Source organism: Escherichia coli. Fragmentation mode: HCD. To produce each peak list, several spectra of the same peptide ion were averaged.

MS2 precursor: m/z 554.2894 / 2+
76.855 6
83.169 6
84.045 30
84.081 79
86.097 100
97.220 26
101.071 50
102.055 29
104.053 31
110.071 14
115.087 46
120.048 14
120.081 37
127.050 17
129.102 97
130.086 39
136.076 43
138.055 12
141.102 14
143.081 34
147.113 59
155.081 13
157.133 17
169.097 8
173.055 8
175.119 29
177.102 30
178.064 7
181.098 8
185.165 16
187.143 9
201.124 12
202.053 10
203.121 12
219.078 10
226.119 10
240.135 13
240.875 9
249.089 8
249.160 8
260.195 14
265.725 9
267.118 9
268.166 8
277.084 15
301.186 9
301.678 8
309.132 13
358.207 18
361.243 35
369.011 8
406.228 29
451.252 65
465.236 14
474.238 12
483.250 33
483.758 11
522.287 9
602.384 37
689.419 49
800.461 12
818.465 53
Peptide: AAM(ox)ESGAITLK (99%)
Formula: C46H82N12O17S | Theoretical neutral mass: 1106.5642 Da | Share of listed intensity explained: 59% | Organism: Escherichia coli | Order not shown by the fragments: G6-I8
Labelled peaks: 147.113 (y(1)), 260.195 (y(2)), 361.243 (y(3)), 602.384 (y(6)), 689.419 (y(7)), 818.465 (y(8)), 483.250 (y(9)²⁺), 143.081 (b(2)), 129.102 (y(1)-H2O), 130.086 (y(1)-NH3), 800.461 (y(8)-H2O), 451.252 (y(9)-CH4SO²⁺), 474.238 (y(9)-H2O²⁺), 226.119 (b(3)-CH4SO), 115.087 (a(2)), 522.287 (parent-CH4SO²⁺), 84.045 (imm. E-H2O), 84.081 (imm. K-NH3), 86.097 (imm. L/I), 102.055 (imm. E), 104.053 (imm. M), 483.758 (y(9)²⁺ 13C)